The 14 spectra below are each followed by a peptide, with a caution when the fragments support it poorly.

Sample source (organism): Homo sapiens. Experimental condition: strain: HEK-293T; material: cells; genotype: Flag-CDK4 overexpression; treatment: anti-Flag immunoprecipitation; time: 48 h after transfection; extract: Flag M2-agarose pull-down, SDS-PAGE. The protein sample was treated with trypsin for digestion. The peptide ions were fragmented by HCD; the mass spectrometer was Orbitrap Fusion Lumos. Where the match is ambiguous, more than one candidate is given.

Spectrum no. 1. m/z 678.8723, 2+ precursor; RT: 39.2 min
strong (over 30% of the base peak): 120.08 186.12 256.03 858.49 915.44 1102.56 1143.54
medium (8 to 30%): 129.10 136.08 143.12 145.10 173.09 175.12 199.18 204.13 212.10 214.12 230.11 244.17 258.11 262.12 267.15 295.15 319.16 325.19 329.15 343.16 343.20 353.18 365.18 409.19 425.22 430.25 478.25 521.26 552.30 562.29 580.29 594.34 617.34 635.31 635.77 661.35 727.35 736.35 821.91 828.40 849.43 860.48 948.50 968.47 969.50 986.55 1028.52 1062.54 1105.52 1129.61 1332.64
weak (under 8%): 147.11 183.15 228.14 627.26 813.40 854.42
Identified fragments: 175.12 is y1 +R; 858.49 is y7; 986.55 is y8 +Q; 258.11 is b3 +EAG; 353.18 is b4-H2O; 173.09 is a2; 230.11 is a3
Proposed peptide: EAGIQPSLLC[+71.0371]VR [doubtful, 35%] or something else [leaning, 65%]

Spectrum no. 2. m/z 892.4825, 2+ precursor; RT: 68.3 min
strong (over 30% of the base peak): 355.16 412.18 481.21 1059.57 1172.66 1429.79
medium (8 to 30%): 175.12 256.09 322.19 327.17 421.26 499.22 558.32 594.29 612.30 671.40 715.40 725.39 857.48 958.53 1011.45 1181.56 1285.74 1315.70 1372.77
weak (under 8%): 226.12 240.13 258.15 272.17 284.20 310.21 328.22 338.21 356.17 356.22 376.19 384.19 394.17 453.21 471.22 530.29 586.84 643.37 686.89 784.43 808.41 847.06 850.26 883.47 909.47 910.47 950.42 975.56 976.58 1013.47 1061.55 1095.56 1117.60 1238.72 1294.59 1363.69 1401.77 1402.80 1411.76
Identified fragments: 175.12 is y1 +R; 322.19 is y2 +F; 421.26 is y3 +V; 558.32 is y4 +H; 671.40 is y5 +I; 857.48 is y6 +W; 958.53 is y7 +T; 1059.57 is y8 +T; 530.29 is y8++; 1172.66 is y9 +I; 586.84 is y9++; 1285.74 is y10 +L; 643.37 is y10++; 1372.77 is y11 +S; 686.89 is y11++; 1429.79 is y12 +G; 715.40 is y12++; 256.09 is b3 +TN[-17.0265]G; 355.16 is b4 +V; 412.18 is b5 +G; 499.22 is b6 +S; 612.30 is b7 +L; 725.39 is b8 +I; 1363.69 is b13; 394.17 is b5-H2O; 481.21 is b6-H2O; 594.29 is b7-H2O; 909.47 is b10-H2O; 327.17 is a4; 384.19 is a5; 471.22 is a6; 883.47 is parent-H2O++; 240.13 is GSL-H2O internal; 258.15 is GSL internal; 310.21 is LIT-H2O internal; 328.22 is LIT internal
Proposed peptide: TN[-17.0265]GVGSLITTWIHVFR [leaning, 70%] or something else [doubtful, 30%]

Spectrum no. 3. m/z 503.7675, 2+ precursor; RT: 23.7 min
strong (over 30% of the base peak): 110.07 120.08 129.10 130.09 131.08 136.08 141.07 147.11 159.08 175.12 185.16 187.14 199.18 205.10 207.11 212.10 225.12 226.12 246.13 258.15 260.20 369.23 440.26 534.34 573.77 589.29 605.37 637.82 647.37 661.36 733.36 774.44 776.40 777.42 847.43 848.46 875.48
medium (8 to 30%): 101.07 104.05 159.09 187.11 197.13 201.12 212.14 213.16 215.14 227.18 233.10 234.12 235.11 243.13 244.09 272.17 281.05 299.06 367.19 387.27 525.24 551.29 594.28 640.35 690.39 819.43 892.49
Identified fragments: 175.12 is y1 +R; 387.27 is y3 +IV; 534.34 is y4 +F; 605.37 is y5 +A; 777.42 is y6 +D[+57.0215]; 848.46 is y7 +A; 159.08 is b2 +GT; 733.36 is b7; 141.07 is b2-H2O; 212.10 is b3-H2O; 131.08 is a2; 120.08 is F immonium
Proposed peptide: GTAD[+57.0215]AFIVR [fairly confident, 90%]

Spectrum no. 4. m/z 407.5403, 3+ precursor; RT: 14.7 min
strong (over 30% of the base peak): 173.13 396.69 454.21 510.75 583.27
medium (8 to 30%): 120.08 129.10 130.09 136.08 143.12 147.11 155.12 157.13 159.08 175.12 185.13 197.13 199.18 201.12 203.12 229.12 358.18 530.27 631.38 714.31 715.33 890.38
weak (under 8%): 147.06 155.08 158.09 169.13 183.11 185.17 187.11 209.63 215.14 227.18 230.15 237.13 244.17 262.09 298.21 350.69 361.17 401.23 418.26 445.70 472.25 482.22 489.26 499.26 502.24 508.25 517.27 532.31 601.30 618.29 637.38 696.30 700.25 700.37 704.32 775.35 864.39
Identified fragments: 175.12 is y1 +R; 418.26 is y3 +SR; 209.63 is y3++; 361.17 is y5++ +C[+71.0371]E; 396.69 is y6++ +A; 454.21 is y7++ +D; 510.75 is y8++ +L; 201.12 is b2 +SL; 158.09 is y1-NH3; 401.23 is y3-NH3; 530.27 is y4-NH3; 704.32 is y5-NH3; 775.35 is y6-NH3; 445.70 is y7-NH3++; 502.24 is y8-NH3++; 183.11 is b2-H2O; 173.13 is a2; 199.18 is LL-CO internal; 227.18 is LL internal; 229.12 is LD internal
Proposed peptide: SLLDAC[+71.0371]ESRR [leaning, 75%] or something else [doubtful, 25%]

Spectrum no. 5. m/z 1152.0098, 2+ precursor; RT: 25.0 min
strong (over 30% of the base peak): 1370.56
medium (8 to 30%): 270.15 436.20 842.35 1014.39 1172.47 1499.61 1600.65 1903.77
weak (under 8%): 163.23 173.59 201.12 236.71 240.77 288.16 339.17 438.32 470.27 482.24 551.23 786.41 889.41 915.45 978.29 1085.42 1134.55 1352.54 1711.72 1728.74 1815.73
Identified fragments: 436.20 is y3 +C[+57.0215]SR[+14.0157]; 551.23 is y4 +D; 842.35 is y6 +QY; 1014.39 is y8 +GD; 1172.47 is y10 +SA; 1370.56 is y12 +PT; 1499.61 is y13 +E; 1600.65 is y14 +T; 201.12 is b2 +LS; 288.16 is b3 +S; 1352.54 is y12-H2O; 270.15 is b3-H2O; 470.27 is b5-H2O; 786.41 is b8-H2O; 915.45 is b9-H2O
Proposed peptide: LSSLSSQTEPTSAGDQYDC[+57.0215]SR[+14.0157] [leaning, 70%] or LSSLSSQTEPTSAGDQYD[+14.0157]C[+57.0215]SR [doubtful, 15%]
Localization is not certain.

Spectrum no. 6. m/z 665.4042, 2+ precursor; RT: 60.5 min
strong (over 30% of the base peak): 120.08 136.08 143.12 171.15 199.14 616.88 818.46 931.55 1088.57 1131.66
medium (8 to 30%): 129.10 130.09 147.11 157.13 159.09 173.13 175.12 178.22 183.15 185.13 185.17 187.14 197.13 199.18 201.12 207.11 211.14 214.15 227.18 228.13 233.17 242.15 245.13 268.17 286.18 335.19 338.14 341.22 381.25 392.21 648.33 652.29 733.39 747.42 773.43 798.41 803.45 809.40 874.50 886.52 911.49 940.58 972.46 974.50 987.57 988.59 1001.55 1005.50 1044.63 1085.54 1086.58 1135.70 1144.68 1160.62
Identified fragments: 147.11 is y1 +K; 335.19 is y3 +ST; 747.42 is y6 +E[+57.0215]LL; 818.46 is y7 +A; 931.55 is y8 +I; 1044.63 is y9 +I; 1131.66 is y10 +S; 199.14 is b2 +VV; 286.18 is b3 +S; 129.10 is y1-H2O; 130.09 is y1-NH3; 268.17 is b3-H2O; 381.25 is b4-H2O; 171.15 is a2
Proposed peptide: VVSIIAE[+57.0215]LLSTK [leaning, 70%] or something else [doubtful, 30%]

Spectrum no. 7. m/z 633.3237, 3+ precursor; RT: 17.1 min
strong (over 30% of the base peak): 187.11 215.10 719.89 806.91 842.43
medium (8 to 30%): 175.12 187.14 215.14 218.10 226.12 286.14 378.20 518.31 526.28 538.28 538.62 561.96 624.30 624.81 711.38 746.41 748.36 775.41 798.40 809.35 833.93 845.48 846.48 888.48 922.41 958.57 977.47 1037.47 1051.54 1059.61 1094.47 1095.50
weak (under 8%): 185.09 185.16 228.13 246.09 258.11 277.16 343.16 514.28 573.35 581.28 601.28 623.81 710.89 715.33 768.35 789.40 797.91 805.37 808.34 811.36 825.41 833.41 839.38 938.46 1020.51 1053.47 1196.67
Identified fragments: 175.12 is y1 +R; 518.31 is y4 +SQK; 746.41 is y6 +LD; 845.48 is y7 +V; 958.57 is y8 +L; 1059.61 is y9 +T; 1196.67 is y10 +H; 719.89 is y13++ +GAN; 806.91 is y14++ +C[+71.0371]; 538.28 is y14+++; 842.43 is y15++ +A; 561.96 is y15+++; 215.10 is b2 +DV; 286.14 is b3 +A; 1053.47 is b10; 710.89 is y13-H2O++; 711.38 is y13-NH3++; 797.91 is y14-H2O++; 798.40 is y14-NH3++; 833.93 is y15-NH3++; 624.81 is b12-NH3++; 187.11 is a2; 187.14 is TL-CO internal; 215.14 is TL internal; 218.10 is AC[+71.0371]-CO internal; 246.09 is AC[+71.0371] internal; 538.62 is y14+++ M+1
Proposed peptide: DVAC[+71.0371]GANHTLVLDSQKR [fairly confident, 90%]

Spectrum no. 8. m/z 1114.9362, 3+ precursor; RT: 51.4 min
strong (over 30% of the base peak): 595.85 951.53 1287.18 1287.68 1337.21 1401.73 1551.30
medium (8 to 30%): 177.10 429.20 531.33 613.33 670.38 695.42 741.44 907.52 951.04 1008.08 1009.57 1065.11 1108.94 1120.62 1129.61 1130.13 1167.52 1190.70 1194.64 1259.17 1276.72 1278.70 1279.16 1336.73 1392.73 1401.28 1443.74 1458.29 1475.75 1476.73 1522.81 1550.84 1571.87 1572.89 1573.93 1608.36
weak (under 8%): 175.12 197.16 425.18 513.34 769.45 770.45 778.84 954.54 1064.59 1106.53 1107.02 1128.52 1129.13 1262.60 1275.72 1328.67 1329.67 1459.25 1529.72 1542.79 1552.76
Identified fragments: 175.12 is y1 +R; 695.42 is y6; 531.33 is y9++ +PIR; 1190.70 is y10 +E; 595.85 is y10++; 951.53 is y17++; 1008.08 is y18++ +I; 1065.11 is y19++ +N; 1129.61 is y20++ +E; 1259.17 is y22++ +QM; 1287.68 is y23++ +G; 1337.21 is y24++ +V; 1401.73 is y25++ +E; 1458.29 is y26++ +L; 1522.81 is y27++ +E; 1551.30 is y28++ +G; 670.38 is b6; 769.45 is b7 +V; 954.54 is b9 +GQ; 1328.67 is b12 +MEN; 1120.62 is y20-H2O++; 1279.16 is y23-NH3++; 1392.73 is y25-H2O++; 1542.79 is y28-NH3++; 1108.94 is parent-H2O+++; 1329.67 is b12 M+1
Proposed peptide: KIGELEVGQMENISPGQ[+0.9840]IIDEPIRPVNIPR [tentative, 45%] or KIGELEVGQMEN[+0.9840]ISPGQIIDEPIRPVNIPR [doubtful, 20%] or KIGELEVGQ[+0.9840]MENISPGQIIDEPIRPVNIPR [doubtful, 5%] or something else [doubtful, 30%]
Localization is not certain.

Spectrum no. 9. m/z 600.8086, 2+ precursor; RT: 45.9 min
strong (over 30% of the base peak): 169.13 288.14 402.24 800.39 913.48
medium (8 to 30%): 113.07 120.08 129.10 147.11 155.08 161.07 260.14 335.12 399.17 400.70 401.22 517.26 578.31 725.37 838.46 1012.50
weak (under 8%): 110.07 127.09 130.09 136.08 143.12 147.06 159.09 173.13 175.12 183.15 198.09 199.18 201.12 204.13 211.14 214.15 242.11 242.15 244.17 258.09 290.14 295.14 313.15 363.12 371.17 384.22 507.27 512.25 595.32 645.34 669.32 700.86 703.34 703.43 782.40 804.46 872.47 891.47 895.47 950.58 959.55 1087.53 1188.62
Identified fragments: none
Proposed peptide: not identified

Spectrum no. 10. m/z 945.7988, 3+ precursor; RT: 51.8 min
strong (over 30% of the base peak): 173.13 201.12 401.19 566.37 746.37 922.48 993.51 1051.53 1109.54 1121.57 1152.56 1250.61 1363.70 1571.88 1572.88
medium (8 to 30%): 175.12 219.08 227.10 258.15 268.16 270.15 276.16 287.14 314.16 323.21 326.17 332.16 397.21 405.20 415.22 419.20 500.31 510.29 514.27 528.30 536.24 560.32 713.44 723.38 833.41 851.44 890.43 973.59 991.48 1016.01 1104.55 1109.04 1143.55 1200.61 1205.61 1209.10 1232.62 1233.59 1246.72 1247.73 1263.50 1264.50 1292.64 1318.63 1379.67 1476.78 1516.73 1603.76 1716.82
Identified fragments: 276.16 is y2 +EK; 405.20 is y3 +E; 536.24 is y4 +M; 746.37 is y6 +PI; 833.41 is y7 +S; 890.43 is y8 +G; 991.48 is y9 +T; 1104.55 is y10 +L; 1205.61 is y11 +T; 1292.64 is y12 +S; 1379.67 is y13 +S; 1516.73 is y14 +H; 1603.76 is y15 +S; 1016.01 is y20++; 1051.53 is y21++ +A; 1109.04 is y22++ +N[+0.9840]; 1152.56 is y23++ +S; 1209.10 is y24++ +I; 201.12 is b2 +SL; 332.16 is b3 +M; 419.20 is b4 +S; 1232.62 is b13; 258.15 is y2-H2O; 1143.55 is y23-H2O++; 314.16 is b3-H2O; 401.19 is b4-H2O; 514.27 is b5-H2O; 173.13 is a2; 219.08 is MS internal; 1109.54 is y22++ M+1
Proposed peptide: SLMSISN[+0.9840]AGSGLLSHSSTLTGSPIMEEK [confident, 99%]

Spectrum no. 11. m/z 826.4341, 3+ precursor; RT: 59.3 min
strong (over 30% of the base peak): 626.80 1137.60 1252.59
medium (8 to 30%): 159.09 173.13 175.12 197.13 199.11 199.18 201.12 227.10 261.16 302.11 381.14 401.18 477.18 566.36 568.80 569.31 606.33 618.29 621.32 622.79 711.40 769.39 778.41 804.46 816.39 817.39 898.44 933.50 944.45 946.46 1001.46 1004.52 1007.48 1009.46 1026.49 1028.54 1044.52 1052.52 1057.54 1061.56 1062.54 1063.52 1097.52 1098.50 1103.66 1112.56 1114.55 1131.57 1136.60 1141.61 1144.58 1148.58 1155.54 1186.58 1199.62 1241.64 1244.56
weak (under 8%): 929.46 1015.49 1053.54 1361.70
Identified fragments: 175.12 is y1 +R; 804.46 is y8; 933.50 is y9 +E; 1004.52 is y10 +A; 1061.56 is y11 +G; 1148.58 is y12 +S; 711.40 is b7; 1044.52 is y11-NH3; 1131.57 is y12-NH3; 199.18 is a2
Proposed peptide: IIQN[+0.9840]GAIFQETLSGAESTSLVAAR [fairly confident, 85%] or something else [doubtful, 15%]

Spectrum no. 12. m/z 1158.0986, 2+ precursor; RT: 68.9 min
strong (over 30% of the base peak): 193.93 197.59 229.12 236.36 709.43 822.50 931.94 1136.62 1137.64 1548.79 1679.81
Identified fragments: 822.50 is b7; 1136.62 is b10 +GQE; 1548.79 is b14; 1679.81 is b15 +M; 229.12 is VE internal
Proposed peptide: [+27.9949]-KTPIQILGQEPDAEMVEYLI [doubtful, 30%] or something else [leaning, 70%]

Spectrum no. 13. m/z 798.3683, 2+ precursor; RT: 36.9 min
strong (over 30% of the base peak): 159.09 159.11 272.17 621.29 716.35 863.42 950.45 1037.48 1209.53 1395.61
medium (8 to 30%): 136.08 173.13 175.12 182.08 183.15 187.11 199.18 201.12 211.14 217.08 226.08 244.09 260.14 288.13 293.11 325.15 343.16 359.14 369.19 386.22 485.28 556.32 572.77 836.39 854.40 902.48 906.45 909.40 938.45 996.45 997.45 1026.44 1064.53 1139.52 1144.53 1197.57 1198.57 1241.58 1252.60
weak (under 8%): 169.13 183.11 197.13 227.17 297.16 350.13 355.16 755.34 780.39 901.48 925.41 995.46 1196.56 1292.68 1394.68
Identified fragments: 175.12 is y1 +R; 272.17 is y2 +P; 386.22 is y3 +N; 485.28 is y4 +V; 556.32 is y5 +A; 716.35 is y6 +C[+57.0215]; 863.42 is y7 +F; 950.45 is y8 +S; 1037.48 is y9 +S; 1209.53 is y10 +D[+57.0215]; 1395.61 is y11 +W; 201.12 is b2 +VT; 183.11 is b2-H2O; 369.19 is b3-H2O; 173.13 is a2; 260.14 is TW-CO internal; 288.13 is TW internal; 359.14 is WD[+57.0215] internal; 159.09 is W immonium
Proposed peptide: VTWD[+57.0215]SSFC[+57.0215]AVNPR [fairly confident, 90%]

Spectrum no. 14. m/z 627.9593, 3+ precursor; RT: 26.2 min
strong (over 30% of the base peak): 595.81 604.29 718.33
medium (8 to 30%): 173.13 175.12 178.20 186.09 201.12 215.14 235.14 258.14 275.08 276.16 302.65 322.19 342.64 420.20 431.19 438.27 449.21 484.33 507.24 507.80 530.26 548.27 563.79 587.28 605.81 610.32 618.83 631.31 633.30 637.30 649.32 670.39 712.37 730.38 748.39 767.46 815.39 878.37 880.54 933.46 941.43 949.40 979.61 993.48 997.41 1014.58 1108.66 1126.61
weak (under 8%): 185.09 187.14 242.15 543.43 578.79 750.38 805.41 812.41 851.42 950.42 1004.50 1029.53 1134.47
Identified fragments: 175.12 is y1 +R; 420.20 is y3 +AC[+71.0371]; 507.24 is y4 +S; 604.29 is y5 +P; 302.65 is y5++; 718.33 is y6 +N; 878.37 is y7 +C[+57.0215]; 949.40 is y8 +A; 1134.47 is y10 +GQ; 185.09 is b2 +SP; 449.21 is b4 +YT; 548.27 is b5 +V; 649.32 is b6 +T; 748.39 is b7 +V; 805.41 is b8 +G; 933.46 is b9 +Q; 1004.50 is b10 +A; 431.19 is b4-H2O; 530.26 is b5-H2O; 631.31 is b6-H2O; 730.38 is b7-H2O; 941.43 is parent++; 173.13 is TV-CO internal; 186.09 is GQ internal; 201.12 is TV internal; 258.14 is TVG internal; 275.08 is C[+57.0215]N internal
Proposed peptide: SPYTVTVGQAC[+57.0215]NPSAC[+71.0371]R [leaning, 70%] or something else [doubtful, 30%]